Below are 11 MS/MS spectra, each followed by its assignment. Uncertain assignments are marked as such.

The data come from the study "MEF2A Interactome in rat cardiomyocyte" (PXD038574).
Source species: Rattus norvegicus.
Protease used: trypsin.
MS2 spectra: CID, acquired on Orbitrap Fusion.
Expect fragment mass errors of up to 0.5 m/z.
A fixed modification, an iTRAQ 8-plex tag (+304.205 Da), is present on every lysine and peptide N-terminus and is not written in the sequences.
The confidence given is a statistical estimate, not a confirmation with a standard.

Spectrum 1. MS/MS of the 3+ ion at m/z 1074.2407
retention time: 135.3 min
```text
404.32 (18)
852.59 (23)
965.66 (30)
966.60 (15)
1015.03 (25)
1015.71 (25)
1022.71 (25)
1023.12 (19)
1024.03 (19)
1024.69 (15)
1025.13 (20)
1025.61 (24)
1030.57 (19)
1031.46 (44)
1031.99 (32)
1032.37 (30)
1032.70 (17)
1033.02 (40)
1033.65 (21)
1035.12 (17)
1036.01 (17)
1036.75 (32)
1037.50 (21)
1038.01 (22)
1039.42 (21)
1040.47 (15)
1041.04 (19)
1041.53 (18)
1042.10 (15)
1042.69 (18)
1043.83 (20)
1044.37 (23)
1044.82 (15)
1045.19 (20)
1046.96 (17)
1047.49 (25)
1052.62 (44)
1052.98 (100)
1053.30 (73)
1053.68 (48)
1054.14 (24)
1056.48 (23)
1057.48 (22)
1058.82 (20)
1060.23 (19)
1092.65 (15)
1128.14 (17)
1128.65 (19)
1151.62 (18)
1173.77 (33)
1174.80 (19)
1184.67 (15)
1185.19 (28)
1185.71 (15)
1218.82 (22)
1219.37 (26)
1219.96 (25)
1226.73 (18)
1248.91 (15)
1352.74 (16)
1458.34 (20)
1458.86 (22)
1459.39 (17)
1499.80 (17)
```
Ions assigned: 404.32 = b1 | 852.59 = y5 | 965.66 = y6 | 966.60 = y6 13C | 1024.03 = b16²⁺ | 1030.57 = b6 | 1036.75 = y7 | 1092.65 = b17²⁺ | 1128.14 = b18²⁺ | 1173.77 = y8 | 1174.80 = y8 13C | 1184.67 = b19²⁺
Best match: VIHDNFGIVEGLM[+15.9949]TTVHAITATQK at M+1
Match confidence: less likely
Close rivals: VIHDN[+0.9840]FGIVEGLM[+15.9949]TTVHAITATQK, less likely; VIHDNFGIVEGLM[+15.9949]TTVHAITATQ[+0.9840]K, less likely
Observed mass: 3219.700 Da (M+1 peak)

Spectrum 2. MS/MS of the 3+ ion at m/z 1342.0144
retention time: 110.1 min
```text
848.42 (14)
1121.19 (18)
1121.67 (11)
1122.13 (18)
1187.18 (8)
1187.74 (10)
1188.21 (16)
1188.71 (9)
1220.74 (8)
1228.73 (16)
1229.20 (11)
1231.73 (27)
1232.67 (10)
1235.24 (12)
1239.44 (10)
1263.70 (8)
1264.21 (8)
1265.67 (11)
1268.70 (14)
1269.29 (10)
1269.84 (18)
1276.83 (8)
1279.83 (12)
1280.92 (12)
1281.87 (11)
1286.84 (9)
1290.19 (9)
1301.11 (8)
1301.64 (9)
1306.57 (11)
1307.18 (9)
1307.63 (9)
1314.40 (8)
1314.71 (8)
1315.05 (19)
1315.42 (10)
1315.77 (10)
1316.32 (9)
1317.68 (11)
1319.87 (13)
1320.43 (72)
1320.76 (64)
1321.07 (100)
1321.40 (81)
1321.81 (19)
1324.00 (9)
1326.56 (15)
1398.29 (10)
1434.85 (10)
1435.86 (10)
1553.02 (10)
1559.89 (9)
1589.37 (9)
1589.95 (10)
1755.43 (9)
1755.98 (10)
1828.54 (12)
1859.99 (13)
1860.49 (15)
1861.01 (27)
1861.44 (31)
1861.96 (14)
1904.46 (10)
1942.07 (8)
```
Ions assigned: 1121.67 = y18²⁺ | 1229.20 = y21²⁺ | 1321.07 = y23²⁺ | 1326.56 = b10 | 1434.85 = y26²⁺ | 1559.89 = y12
Best match: FGQAATM[+15.9949]EGIGAIGGTPPAFNRPAPGAEFAPN[+0.9840]KR
Match confidence: less likely
Close rivals: FGQAATM[+15.9949]EGIGAIGGTPPAFN[+0.9840]RPAPGAEFAPNKR, less likely; FGQAATM[+15.9949]EGIGAIGGTPPAFNRPAPGAEFAPNKR at M+1, less likely
Observed mass: 4023.021 Da

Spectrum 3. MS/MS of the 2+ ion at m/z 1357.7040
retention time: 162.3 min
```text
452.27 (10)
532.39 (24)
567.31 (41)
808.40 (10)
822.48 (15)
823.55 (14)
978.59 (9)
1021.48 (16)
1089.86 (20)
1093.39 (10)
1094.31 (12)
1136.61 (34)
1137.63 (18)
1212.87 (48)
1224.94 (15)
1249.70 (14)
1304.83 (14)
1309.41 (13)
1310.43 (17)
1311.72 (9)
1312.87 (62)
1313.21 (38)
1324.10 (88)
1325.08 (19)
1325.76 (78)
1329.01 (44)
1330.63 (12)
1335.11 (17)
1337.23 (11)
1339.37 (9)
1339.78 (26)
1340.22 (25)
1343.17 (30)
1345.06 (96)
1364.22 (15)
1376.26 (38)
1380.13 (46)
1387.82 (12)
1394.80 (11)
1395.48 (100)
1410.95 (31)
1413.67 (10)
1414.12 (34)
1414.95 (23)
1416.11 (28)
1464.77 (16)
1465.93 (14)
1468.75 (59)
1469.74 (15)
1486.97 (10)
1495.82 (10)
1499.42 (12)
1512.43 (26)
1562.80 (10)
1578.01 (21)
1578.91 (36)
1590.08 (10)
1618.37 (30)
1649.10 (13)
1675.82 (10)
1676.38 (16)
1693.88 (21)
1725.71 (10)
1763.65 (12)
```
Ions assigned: 452.27 = b1 | 532.39 = y4 | 567.31 = b2 | 808.40 = b5 | 1021.48 = b7 | 1136.61 = b8 | 1137.63 = b8 13C | 1249.70 = b9 | 1578.91 = y13 | 1675.82 = y14-H2O | 1693.88 = y14
Best match: FDGALNVDLTEFQTN[+0.9840]LVPYPR
Match confidence: less likely
Close rivals: FDGALNVDLTEFQTNLVPYPR at M+1, less likely; FDGALNVDLTEFQ[+0.9840]TNLVPYPR, less likely
Observed mass: 2713.393 Da

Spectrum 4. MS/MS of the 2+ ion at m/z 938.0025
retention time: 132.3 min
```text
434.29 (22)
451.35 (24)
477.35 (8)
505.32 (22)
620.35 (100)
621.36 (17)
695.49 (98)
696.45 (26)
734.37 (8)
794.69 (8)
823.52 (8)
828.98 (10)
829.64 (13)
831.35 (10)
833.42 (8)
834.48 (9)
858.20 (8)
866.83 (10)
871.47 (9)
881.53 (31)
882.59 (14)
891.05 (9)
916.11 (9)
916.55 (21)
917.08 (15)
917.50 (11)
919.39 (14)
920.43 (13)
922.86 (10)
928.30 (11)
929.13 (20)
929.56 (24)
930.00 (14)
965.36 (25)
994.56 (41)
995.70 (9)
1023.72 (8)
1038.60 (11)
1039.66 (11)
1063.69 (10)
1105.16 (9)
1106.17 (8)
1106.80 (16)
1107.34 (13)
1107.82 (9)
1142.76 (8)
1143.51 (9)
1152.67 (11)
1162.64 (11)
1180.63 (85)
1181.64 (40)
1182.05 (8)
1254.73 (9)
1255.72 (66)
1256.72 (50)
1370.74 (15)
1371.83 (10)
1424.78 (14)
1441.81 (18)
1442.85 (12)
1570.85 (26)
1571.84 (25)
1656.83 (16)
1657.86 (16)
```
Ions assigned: 434.29 = b1 | 451.35 = y1 | 477.35 = a2 | 505.32 = b2 | 620.35 = b3 | 621.36 = b3 13C | 695.49 = y3 | 696.45 = y3 13C | 734.37 = b4 | 881.53 = y4 | 882.59 = y4 13C | 929.13 = precursor-H2O²⁺ | 994.56 = y5 or b6 | 1152.67 = a7 | 1162.64 = b7-H2O | 1180.63 = b7 | 1181.64 = b7 13C | 1255.72 = y7 | 1256.72 = y7 13C | 1370.74 = y8 | 1371.83 = y8 13C | 1424.78 = b9 | 1441.81 = y9 | 1442.85 = y9 13C
Best match: EAN[+0.9840]NFLWPFK
Match confidence: almost certain
Close rivals: -
Modified residues: deamidation on N3; Chemical formula: C76[13C]14H131N19[15N]2O22; Observed mass: 1873.990 Da

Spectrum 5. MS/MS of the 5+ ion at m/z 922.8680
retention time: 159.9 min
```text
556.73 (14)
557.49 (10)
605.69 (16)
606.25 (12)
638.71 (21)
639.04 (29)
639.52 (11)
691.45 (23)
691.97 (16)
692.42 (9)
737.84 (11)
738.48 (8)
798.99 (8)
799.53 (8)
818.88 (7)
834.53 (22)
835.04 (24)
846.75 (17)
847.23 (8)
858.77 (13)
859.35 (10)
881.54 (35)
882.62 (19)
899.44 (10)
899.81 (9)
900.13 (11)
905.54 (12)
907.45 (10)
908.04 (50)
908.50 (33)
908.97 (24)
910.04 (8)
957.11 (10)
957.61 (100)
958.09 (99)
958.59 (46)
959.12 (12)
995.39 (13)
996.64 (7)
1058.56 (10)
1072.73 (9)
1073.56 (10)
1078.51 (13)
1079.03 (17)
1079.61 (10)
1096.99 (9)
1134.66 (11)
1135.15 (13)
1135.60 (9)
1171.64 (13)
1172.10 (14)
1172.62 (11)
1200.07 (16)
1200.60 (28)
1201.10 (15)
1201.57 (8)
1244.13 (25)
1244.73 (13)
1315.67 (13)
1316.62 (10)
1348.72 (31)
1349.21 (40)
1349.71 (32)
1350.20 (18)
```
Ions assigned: 798.99 = b9²⁺ | 834.53 = b10²⁺ | 881.54 = y4 | 882.62 = y4 13C | 908.04 = b11²⁺ | 957.61 = b12²⁺ | 1079.03 = y16²⁺ | 1134.66 = b16²⁺ | 1172.10 = y17²⁺ | 1200.60 = y18²⁺ | 1244.13 = y19²⁺ | 1349.21 = y21²⁺
Best match: KIGYNPDTVAFVPISGWN[+0.9840]GDN[+0.9840]MLEPSANMPWFK
Match confidence: less likely
Close rivals: KIGYNPDTVAFVPISGWN[+0.9840]GDNMLEPSAN[+0.9840]MPWFK, less likely; KIGYNPDTVAFVPISGWN[+0.9840]GDNMLEPSANMPWFK at M+1, less likely; KIGYN[+0.9840]PDTVAFVPISGWN[+0.9840]GDNMLEPSANMPWFK, less likely
Observed mass: 4609.304 Da

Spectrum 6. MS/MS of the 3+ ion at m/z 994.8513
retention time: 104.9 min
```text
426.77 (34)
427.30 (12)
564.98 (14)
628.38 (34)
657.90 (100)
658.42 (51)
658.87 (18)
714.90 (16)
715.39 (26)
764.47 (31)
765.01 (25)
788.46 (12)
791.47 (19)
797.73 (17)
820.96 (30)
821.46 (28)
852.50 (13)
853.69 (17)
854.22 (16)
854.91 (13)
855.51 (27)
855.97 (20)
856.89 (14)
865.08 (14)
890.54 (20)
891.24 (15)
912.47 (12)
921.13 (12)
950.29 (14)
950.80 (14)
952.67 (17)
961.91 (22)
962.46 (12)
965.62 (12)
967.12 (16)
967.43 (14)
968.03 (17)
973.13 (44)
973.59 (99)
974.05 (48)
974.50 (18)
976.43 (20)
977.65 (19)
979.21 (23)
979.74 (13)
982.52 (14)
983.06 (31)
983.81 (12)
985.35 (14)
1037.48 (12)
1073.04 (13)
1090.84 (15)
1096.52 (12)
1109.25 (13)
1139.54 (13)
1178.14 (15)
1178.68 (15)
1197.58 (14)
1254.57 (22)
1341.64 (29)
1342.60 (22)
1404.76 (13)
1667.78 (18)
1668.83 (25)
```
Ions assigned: 426.77 = b2²⁺ | 564.98 = b4²⁺ | 628.38 = y6 | 657.90 = b6²⁺ | 715.39 = b7²⁺ | 765.01 = b8²⁺ | 791.47 = y7 | 821.46 = b9²⁺ | 852.50 = b2 | 865.08 = b10²⁺ | 965.62 = b3 | 1096.52 = b15²⁺ | 1178.14 = b16²⁺ | 1197.58 = y11 | 1254.57 = y12 | 1341.64 = y13 | 1342.60 = y13 13C | 1404.76 = b21²⁺ | 1668.83 = y16
Best match: KDLYAN[+0.9840]N[+0.9840]VLSGGTTM[+15.9949]YPGIADR
Match confidence: highly likely
Close rivals: -
Modified residues: deamidation on N6, deamidation on N7 and oxidation on M15; Chemical formula: C116[13C]14H208N32[15N]2O43S; Observed mass: 2981.532 Da

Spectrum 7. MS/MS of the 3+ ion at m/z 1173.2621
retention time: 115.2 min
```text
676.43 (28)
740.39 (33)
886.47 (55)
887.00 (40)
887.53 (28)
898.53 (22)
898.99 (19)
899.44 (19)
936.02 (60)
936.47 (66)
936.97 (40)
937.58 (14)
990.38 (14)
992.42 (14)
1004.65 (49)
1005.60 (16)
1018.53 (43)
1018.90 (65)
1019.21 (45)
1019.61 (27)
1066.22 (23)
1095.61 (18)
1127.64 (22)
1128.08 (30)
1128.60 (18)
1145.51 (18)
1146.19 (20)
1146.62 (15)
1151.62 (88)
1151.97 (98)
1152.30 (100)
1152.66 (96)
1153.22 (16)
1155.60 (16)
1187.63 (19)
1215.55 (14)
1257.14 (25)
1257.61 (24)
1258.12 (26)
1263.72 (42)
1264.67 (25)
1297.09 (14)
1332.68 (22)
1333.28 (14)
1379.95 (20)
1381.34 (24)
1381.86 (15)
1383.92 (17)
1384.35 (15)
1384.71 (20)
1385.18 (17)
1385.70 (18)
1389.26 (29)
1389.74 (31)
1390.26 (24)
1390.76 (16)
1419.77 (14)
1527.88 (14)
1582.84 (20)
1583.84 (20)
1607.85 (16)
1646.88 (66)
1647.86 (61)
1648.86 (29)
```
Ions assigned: 740.39 = y6 | 887.00 = b15²⁺ | 936.47 = b16²⁺ | 1004.65 = b7 | 1005.60 = b7 13C | 1127.64 = y10-NH3 | 1128.08 = y20²⁺ | 1187.63 = b20²⁺ | 1257.61 = y23²⁺ | 1263.72 = b10 | 1264.67 = b10 13C | 1333.28 = b23²⁺ | 1389.74 = b24²⁺ | 1419.77 = b12 | 1646.88 = y14 | 1647.86 = y14 13C
Best match: TTGIVLDSGDGVTHN[+0.9840]VPIYEGYALPHAIM[+15.9949]R
Match confidence: less likely
Close rivals: TTGIVLDSGDGVTHNVPIYEGYALPHAIM[+15.9949]R at M+1, less likely
Observed mass: 3516.764 Da

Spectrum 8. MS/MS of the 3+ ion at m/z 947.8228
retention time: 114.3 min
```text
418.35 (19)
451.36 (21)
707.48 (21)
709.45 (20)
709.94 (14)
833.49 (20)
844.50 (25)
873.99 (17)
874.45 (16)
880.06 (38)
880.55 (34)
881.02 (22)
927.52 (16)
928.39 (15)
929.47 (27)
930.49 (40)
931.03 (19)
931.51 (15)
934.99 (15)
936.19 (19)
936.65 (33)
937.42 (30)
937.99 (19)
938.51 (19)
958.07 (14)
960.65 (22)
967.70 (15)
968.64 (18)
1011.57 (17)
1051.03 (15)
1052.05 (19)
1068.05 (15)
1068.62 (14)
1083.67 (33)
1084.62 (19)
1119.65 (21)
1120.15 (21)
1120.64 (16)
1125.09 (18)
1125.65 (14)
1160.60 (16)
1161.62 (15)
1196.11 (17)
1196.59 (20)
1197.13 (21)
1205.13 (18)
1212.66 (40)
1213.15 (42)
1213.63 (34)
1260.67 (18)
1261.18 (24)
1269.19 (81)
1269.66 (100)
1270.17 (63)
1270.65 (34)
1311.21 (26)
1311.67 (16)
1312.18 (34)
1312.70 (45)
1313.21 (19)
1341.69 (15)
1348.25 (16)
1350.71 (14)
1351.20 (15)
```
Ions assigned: 418.35 = b1 | 451.36 = y1 | 707.48 = y4 | 709.45 = y10²⁺ | 873.99 = b13²⁺ | 880.06 = y13²⁺ | 967.70 = y6 | 968.64 = b6 | 1011.57 = b15²⁺ | 1051.03 = y16²⁺ | 1068.05 = b16²⁺ | 1083.67 = b7 | 1084.62 = b7 13C | 1119.65 = y17²⁺ | 1125.09 = b17²⁺ | 1160.60 = b18²⁺ | 1196.59 = b19²⁺ | 1212.66 = y19²⁺
Best match: LGEHNIDVLEGNEQFINAAK and a sodium ion in place of a proton (+21.982 Da), position not fixed by the fragments
Match confidence: highly likely
Close rivals: -
Source protein: Trypsin (P00761); Residues: 58-77; Observed mass: 2840.447 Da

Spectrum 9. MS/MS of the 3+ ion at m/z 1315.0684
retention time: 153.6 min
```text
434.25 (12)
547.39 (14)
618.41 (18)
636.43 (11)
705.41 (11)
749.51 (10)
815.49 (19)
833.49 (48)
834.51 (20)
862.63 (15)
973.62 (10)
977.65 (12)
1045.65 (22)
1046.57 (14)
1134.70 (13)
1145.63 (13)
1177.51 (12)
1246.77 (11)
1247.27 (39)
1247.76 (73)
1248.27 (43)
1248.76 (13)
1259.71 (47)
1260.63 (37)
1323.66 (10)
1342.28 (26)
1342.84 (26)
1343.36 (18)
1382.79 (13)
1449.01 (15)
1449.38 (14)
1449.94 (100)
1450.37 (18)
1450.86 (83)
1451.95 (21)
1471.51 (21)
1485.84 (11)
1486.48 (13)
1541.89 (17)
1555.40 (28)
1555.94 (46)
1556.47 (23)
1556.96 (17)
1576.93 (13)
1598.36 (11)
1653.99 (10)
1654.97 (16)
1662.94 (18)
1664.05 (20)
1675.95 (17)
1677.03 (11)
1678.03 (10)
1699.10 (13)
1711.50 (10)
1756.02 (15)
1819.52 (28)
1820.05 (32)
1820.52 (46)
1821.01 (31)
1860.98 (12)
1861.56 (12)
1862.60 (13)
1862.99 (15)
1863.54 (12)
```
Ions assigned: 434.25 = b1 | 547.39 = b2 | 618.41 = b3 | 636.43 = y3 | 705.41 = b4 | 749.51 = y4 | 815.49 = b5-H2O | 833.49 = b5 | 834.51 = b5 13C | 862.63 = y5 | 977.65 = y6 | 1045.65 = b7 | 1046.57 = b7 13C | 1247.27 = b19²⁺ | 1259.71 = b9 | 1260.63 = b9 13C | 1342.28 = y20²⁺ | 1449.38 = y22²⁺ | 1449.94 = y10 | 1555.40 = y24²⁺ | 1576.93 = b12 | 1653.99 = b26²⁺ or y26-H2O²⁺ | 1662.94 = y26²⁺ | 1675.95 = b13 | 1677.03 = b13 13C | 1860.98 = b16
Best match: ELASQPDVDGFLVGGASLKPEFVDIINAK at M+1
Match confidence: more likely than not
Close rivals: -
Observed mass: 3942.183 Da (M+1 peak)

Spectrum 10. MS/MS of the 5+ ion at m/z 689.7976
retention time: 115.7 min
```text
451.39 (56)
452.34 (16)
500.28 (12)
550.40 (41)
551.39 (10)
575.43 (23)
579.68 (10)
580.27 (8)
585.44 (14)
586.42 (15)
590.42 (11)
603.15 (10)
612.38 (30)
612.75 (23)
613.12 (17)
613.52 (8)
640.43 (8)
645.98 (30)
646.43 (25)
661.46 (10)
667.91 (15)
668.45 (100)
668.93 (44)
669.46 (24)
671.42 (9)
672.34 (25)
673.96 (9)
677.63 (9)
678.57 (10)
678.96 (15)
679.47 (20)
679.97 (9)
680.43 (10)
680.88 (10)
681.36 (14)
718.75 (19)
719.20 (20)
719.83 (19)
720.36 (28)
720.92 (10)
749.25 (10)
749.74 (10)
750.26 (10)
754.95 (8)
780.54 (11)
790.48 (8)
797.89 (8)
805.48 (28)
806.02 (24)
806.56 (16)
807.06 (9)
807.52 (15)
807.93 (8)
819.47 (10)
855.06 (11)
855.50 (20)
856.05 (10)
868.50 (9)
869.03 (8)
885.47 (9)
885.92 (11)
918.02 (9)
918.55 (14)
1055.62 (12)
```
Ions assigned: 451.39 = y1 | 452.34 = y1 13C | 550.40 = y2 | 551.39 = y2 13C | 645.98 = y9²⁺ | 668.45 = b7²⁺ | 679.47 = y3 | 780.54 = y4 | 790.48 = b5 | 805.48 = y12²⁺ | 855.06 = y13²⁺ | 918.02 = b12²⁺
Best match: VETGVLKPGM[+15.9949]VVTFAPVNVTTEVK at M+1
Match confidence: about even
Close rivals: VETGVLKPGM[+15.9949]VVTFAPVN[+0.9840]VTTEVK, less likely
Deamidation and a 13C precursor both add about 1 Da.
Observed mass: 3443.952 Da (M+1 peak)

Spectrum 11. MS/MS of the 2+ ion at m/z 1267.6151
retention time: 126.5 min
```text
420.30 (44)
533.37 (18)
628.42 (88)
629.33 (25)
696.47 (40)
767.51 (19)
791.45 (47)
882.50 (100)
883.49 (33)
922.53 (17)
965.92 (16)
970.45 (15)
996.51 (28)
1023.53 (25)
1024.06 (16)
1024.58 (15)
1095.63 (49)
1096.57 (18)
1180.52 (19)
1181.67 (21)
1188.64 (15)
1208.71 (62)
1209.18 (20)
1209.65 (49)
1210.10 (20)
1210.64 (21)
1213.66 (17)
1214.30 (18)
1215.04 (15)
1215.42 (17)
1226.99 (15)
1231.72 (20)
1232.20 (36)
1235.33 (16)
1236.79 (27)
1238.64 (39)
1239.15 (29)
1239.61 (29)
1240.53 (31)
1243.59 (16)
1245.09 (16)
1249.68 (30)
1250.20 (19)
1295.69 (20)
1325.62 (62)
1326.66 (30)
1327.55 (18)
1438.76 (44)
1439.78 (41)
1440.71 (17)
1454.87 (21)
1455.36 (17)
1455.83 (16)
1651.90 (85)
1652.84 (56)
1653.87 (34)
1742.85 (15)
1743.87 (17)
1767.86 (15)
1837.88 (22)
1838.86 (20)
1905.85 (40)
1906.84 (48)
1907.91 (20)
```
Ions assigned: 420.30 = b1 | 533.37 = b2 | 628.42 = y6 | 629.33 = y6 13C | 696.47 = b3 | 767.51 = b4 | 791.45 = y7 | 882.50 = b5 | 883.49 = b5 13C | 922.53 = y8 | 996.51 = b6 | 1023.53 = y9 | 1095.63 = b7 | 1096.57 = b7 13C | 1181.67 = y11 | 1208.71 = b8 | 1238.64 = y12 | 1295.69 = b9 | 1325.62 = y13 | 1326.66 = y13 13C | 1438.76 = y14 | 1439.78 = y14 13C | 1651.90 = y16 | 1652.84 = y16 13C | 1742.85 = b14 | 1743.87 = b14 13C | 1837.88 = y18 | 1838.86 = y18 13C | 1905.85 = b15 | 1906.84 = b15 13C
Best match: DLYAN[+0.9840]NVLSGGTTMYPGIADR at M+1
Match confidence: highly likely
Close rivals: -
Modified residues: deamidation on N5; Chemical formula: C103[13C]7H173N28[15N]O37S; Observed mass: 2533.216 Da (M+1 peak)